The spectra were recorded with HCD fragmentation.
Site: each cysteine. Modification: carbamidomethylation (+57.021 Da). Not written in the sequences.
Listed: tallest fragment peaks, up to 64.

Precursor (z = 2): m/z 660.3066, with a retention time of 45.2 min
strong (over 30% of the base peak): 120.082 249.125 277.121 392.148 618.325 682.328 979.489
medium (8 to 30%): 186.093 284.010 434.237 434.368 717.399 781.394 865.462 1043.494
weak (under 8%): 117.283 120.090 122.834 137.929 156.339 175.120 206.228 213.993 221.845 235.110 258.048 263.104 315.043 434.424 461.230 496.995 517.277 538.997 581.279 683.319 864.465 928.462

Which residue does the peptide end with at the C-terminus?
Arginine, written R.

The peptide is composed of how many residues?
The peptide is 11 residues long.

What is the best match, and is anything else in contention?
FEDFVTM[Oxidation]TASR
P(correct): 0.99

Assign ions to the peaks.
[(120.082, "F immonium"), (175.120, "y1"), (235.110, "int. DF-CO"), (249.125, "a2"), (263.104, "int. DF"), (277.121, "b2"), (392.148, "b3"), (434.237, "y4"), (517.277, "y5-CH4SO"), (581.279, "y5"), (618.325, "y6-CH4SO"), (682.328, "y6"), (717.399, "y7-CH4SO"), (781.394, "y7"), (864.465, "y8-CH4SO"), (928.462, "y8"), (979.489, "y9-CH4SO"), (1043.494, "y9")]

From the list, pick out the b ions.
b2 and b3.

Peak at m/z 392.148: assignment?
At m/z 392.148 the ion is b3, which denotes the first 3 residues (FED), charge 1+.

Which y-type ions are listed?
y1, y4, y5, y6, y7, y8 and y9.